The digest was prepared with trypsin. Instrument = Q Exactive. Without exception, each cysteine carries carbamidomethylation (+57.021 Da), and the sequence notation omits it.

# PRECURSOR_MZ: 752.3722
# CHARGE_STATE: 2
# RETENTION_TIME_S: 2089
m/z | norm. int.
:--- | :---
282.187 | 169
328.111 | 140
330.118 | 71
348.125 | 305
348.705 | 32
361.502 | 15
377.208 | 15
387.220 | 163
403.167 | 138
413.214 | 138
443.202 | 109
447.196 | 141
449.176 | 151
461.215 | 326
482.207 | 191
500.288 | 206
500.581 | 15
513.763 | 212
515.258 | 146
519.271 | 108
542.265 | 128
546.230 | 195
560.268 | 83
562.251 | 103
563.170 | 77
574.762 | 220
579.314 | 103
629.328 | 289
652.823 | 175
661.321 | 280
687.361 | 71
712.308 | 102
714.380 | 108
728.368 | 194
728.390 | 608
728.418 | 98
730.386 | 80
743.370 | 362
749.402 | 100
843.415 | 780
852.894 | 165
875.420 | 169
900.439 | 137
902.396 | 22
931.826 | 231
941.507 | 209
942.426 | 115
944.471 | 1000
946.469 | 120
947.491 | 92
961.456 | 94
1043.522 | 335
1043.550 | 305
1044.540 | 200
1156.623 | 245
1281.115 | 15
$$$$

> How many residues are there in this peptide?
13 residues long.

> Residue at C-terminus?
R = arginine.

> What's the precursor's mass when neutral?
1502.730 Da. Working: subtract the proton mass 1.00728 from the m/z, then multiply by 2.

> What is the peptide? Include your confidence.
SMELVTDVEPEVR [very high]

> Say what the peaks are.
500.288  y4
629.328  y5
728.390  y6
843.415  y7
944.471  y8
1043.550  y9
1156.623  y10
348.125  b3
461.215  b4
560.268  b5
661.321  b6
875.420  b8
413.214  y7-H2O²⁺
513.763  y9-NH3²⁺
330.118  b3-H2O
443.202  b4-H2O
542.265  b5-H2O
743.370  p-H2O²⁺